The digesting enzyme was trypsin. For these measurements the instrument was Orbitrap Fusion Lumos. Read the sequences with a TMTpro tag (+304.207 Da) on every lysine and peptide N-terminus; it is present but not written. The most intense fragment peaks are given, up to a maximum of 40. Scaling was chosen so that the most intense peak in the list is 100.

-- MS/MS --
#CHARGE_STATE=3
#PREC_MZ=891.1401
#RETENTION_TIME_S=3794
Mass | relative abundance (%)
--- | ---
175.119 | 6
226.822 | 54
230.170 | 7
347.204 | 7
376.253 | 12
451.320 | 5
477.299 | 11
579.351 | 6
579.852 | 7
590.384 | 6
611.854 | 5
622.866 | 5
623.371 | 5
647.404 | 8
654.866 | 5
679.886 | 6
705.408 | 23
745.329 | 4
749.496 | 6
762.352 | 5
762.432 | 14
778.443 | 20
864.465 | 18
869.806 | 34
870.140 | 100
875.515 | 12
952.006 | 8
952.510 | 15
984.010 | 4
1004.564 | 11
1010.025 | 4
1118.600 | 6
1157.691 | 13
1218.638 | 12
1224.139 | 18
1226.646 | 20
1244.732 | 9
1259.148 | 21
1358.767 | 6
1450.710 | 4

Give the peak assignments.
m/z 175.12: y1
m/z 749.50: y4
m/z 654.87: y9²⁺
m/z 984.01: y15²⁺
m/z 376.25: b1
m/z 477.30: b2
m/z 590.38: b3
m/z 705.41: b4
m/z 762.43: b5
m/z 875.52: b6
m/z 1004.56: b7
m/z 1118.60: b8
m/z 1450.71: b11
m/z 1157.69: y8-CH4SO
m/z 1244.73: y9-CH4SO
m/z 622.87: y9-CH4SO²⁺
m/z 1358.77: y10-CH4SO
m/z 952.01: y15-CH4SO²⁺
m/z 869.81: parent-CH4SO³⁺
m/z 623.37: y9-CH4SO²⁺ 13C
m/z 870.14: parent-CH4SO³⁺ 13C
m/z 952.51: y15-CH4SO²⁺ 13C

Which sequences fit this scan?
ATIDGLENMNSPEM[Oxidation]VAAKR
Confidence: 95%

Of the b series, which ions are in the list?
b1, b2, b3, b4, b5, b6, b7, b8 and b11.